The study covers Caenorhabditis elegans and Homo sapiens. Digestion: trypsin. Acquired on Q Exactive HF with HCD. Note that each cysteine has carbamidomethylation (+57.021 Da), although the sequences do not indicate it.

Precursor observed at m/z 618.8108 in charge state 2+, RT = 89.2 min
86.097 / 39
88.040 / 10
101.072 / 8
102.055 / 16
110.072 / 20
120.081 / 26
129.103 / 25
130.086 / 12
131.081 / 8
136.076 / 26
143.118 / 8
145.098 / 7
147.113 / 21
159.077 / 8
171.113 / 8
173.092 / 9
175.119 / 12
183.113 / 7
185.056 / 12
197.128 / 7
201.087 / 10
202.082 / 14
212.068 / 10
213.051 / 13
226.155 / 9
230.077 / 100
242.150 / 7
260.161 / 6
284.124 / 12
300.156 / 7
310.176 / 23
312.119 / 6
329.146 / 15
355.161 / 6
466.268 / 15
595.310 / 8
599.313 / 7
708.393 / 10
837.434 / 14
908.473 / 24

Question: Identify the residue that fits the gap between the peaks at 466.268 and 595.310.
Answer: That is a gap of 129.042, so it matches glutamate (E) (residue mass 129.043).

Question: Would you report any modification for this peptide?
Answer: Negative.

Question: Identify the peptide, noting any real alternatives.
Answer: DNVAELEGVYK
Chance of being right: 99%

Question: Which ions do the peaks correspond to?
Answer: 86.10: Imm-L/I; 88.04: a1; 102.06: Imm-E; 129.10: y1-H2O; 130.09: y1-NH3; 136.08: Imm-Y; 143.12: VA-CO internal; 147.11: y1; 171.11: VA internal; 173.09: AE-CO internal; 201.09: AE internal; 202.08: a2; 212.07: b2-H2O; 213.05: b2-NH3; 230.08: b2; 300.16: VAE internal; 310.18: y2; 312.12: b3-NH3; 329.15: b3; 466.27: y4; 595.31: y5; 708.39: y6; 837.43: y7; 908.47: y8

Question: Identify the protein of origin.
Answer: Transmembrane GTPase fzo-1 (fzo-1, Q23424, Caenorhabditis elegans), residues 56 to 66.

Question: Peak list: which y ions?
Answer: y1, y2, y4, y5, y6, y7 and y8.